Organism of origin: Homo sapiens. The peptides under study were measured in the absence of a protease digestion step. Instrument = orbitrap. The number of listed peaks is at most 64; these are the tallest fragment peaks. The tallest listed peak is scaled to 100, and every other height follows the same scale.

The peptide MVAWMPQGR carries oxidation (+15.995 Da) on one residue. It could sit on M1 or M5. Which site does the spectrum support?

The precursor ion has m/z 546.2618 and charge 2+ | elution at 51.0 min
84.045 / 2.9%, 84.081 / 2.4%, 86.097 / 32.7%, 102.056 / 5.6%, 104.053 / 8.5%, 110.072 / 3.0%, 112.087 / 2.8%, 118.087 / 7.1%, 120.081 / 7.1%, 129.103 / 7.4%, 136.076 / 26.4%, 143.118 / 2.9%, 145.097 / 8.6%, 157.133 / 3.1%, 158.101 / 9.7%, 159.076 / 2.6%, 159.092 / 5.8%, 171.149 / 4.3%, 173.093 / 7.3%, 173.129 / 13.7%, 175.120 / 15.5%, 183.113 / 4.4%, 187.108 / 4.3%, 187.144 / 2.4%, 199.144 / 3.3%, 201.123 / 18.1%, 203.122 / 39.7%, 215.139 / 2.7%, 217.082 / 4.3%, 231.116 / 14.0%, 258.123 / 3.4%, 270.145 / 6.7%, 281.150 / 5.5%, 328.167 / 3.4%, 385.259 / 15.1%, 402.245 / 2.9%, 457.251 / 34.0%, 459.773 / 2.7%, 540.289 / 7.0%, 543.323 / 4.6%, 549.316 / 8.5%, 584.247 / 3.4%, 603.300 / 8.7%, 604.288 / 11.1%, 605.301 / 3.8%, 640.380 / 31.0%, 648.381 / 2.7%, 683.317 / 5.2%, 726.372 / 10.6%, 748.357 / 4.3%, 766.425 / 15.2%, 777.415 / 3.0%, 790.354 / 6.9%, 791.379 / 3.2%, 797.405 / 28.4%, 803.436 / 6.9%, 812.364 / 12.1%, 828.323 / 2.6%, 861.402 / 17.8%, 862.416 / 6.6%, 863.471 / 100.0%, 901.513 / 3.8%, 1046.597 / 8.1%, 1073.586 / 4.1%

Supporting ion data: b(2) at 231.116, y(5) at 604.288 and y(7) at 861.402. Fit: M5, not M1. The modification is located at M5, i.e. MVAWM(+15.99)PQGR.

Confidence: 99%
Peak assignments:
  175.120 y(1)
  457.251 y(4)
  604.288 y(5)
  861.402 y(7)
  231.116 b(2)
  540.289 y(5)-CH4SO
  726.372 y(6)-CH4SO
  797.405 y(7)-CH4SO
  203.122 a(2)
  84.045 Imm-Q-NH3
  104.053 Imm-M
  112.087 Imm-R-NH3
  159.092 Imm-W